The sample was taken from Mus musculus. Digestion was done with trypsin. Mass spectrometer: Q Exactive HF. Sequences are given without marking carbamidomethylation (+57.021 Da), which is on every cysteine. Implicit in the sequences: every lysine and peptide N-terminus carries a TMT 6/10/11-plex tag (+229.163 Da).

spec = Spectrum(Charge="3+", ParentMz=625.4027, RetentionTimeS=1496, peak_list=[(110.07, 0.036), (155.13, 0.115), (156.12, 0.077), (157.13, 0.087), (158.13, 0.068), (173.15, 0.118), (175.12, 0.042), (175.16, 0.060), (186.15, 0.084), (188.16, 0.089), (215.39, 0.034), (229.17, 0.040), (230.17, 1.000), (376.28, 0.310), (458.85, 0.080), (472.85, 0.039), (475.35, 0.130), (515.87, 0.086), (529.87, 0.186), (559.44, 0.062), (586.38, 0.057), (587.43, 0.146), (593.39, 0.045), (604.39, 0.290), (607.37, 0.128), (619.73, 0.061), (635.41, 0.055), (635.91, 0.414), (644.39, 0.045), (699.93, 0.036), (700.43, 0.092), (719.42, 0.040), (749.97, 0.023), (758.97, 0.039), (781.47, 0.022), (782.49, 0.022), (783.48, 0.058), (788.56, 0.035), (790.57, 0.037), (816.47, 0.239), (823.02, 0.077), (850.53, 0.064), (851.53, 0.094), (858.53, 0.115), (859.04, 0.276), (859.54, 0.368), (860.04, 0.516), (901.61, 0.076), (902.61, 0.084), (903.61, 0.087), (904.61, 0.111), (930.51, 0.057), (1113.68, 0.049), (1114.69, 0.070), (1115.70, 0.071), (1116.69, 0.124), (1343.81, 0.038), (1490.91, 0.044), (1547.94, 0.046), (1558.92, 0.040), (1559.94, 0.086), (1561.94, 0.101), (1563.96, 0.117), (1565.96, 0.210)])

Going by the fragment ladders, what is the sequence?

A neutral mass of 1873.186 Da follows from the precursor at m/z 625.4027 with charge 3+.

For the y series, read from the C-terminus and start from water plus a proton (19.018):
y1 376.28: +357.26 = K(+229.16)
y2 475.35: +99.07 = V
y3 604.39: +129.04 = E
y4 719.42: +115.03 = D
y5 816.47: +97.05 = P
y6 930.51: +114.04 = N
What remains between the final y ion and the whole peptide (MH+)? 943.68 = a mass that would fit K(+229.16) + K(+229.16), after taking off the terminal +229.16

Partial sequence: (943.68 Da)NPDEVK.

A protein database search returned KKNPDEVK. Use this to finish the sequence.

943.68 = [TMT6plex]-K[TMT6plex]K[TMT6plex] (calculated 943.679)
Its calculated mass is 1873.181 Da, and the precursor gives 1873.186.

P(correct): 99%
Fragment annotation:
230.17	cleaved tag
635.91	b5²⁺
376.28	y1
604.39	y3
816.47	y5
529.87	b3²⁺
587.43	b1
475.35	y2
700.43	b6²⁺
559.44	a1
619.73	precursor-NH3³⁺
930.51	y6
586.38	y3-H2O
644.39	y7²⁺
719.42	y4
472.85	b2²⁺
749.97	b7²⁺